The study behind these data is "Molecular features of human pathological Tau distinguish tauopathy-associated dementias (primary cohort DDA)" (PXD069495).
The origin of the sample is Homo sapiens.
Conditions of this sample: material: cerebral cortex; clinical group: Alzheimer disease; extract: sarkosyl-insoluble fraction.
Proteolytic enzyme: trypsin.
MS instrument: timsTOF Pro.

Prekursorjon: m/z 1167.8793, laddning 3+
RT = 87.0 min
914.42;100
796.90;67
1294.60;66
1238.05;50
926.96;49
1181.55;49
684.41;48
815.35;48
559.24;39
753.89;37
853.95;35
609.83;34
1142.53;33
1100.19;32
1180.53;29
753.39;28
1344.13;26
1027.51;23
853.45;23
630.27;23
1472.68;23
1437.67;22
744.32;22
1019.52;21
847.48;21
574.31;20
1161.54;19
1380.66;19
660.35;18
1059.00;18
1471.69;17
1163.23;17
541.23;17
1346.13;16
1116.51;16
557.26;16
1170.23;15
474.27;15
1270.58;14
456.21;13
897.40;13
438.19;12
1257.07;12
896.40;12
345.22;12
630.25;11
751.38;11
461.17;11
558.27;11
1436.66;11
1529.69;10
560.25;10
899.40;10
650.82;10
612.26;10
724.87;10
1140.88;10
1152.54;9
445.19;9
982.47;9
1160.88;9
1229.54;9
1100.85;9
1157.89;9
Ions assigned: 914.42 [b10], 796.90 [y15++], 1294.60 [y24++], 1238.05 [y23++], 926.96 [y17++], 1181.55 [b13-H2O], 684.41 [y6], 815.35 [b9], 559.24 [b6], 753.89 [y14++ iso1], 853.95 [y16++ iso1], 609.83 [y11++], 1142.53 [b12], 1180.53 [y22++], 753.39 [y14++], 1344.13 [y25++], 1027.51 [b11], 853.45 [y16++], 630.27 [b7], 744.32 [b8], 1019.52 [y9], 847.48 [y7], 574.31 [y10++], 660.35 [y12++], 1059.00 [y19++], 541.23 [b6-H2O], 1116.51 [y20++], 474.27 [y4], 1270.58 [b14], 897.40 [b10-NH3], 896.40 [b10-H2O], 345.22 [y3], 1436.66 [y27++], 612.26 [b7-H2O], 724.87 [y13++], 1229.54 [y23-NH3++]
Best match: AEGSDVANAVLDGADC[Trioxidation]IM[Oxidation]LSGETAKGDYPLEAVR
Certainty: 85%
PTMs: trioxidation on C16 and oxidation on M18 | Error: +6.8 ppm | Cleavages seen: 22 of 33 | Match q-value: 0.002 | Taxon: Homo sapiens | Observed mass: 3500.616 Da | Order not shown by the fragments: A1-V6, G13-A14, C16-I17, G26-D27, P29-L30, A32-R34